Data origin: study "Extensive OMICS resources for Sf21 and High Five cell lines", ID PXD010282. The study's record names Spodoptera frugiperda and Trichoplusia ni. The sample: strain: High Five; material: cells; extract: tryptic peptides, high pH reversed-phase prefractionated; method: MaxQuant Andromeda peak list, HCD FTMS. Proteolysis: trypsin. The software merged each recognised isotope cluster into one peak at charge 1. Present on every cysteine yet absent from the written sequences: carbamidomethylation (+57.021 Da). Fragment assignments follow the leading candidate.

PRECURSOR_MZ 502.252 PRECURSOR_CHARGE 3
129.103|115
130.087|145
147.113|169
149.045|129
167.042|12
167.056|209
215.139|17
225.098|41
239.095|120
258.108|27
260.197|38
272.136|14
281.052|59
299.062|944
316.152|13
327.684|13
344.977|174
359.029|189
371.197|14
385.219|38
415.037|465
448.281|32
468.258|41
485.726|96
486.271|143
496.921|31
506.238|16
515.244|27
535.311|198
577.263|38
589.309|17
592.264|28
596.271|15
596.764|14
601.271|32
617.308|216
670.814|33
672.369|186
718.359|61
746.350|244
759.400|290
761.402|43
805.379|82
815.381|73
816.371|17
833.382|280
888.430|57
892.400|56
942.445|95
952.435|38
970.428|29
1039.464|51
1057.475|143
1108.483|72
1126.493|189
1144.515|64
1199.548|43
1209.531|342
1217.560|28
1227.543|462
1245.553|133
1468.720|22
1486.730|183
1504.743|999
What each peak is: 129.103 is y1-18, 130.087 is y1-17, 147.113 is y1, 215.139 is internal LT, 225.098 is internal SH, 260.197 is y2, 272.136 is b2, 327.684 is y6-18(2+), 371.197 is y7-18(2+), 385.219 is b3, 448.281 is y4, 468.258 is b4-18, 485.726 is b8(2+), 486.271 is b4, 535.311 is y5, 617.308 is b5, 670.814 is b12-18(2+), 672.369 is y6, 718.359 is a6, 746.350 is b6, 759.400 is y7, 815.381 is b7-18, 833.382 is b7, 952.435 is b8-18, 1039.464 is b9-18, 1057.475 is b9, 1126.493 is b10-18, 1144.515 is b10, 1217.560 is a11, 1227.543 is b11-18, 1245.553 is b11, 1504.743 is precursor
Rank 1: RDLTMESHSSTLK
Confidence in the match: 99%
Other possibilities: none close
Mods: none; Formula: C61H105N19O23S; Theoretical neutral mass: 1503.7351 Da; Matched intensity: 56%; Cleavages seen: 11 of 12; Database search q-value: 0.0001; Observed mass: 1503.734 Da; Order not shown by the fragments: R1-D2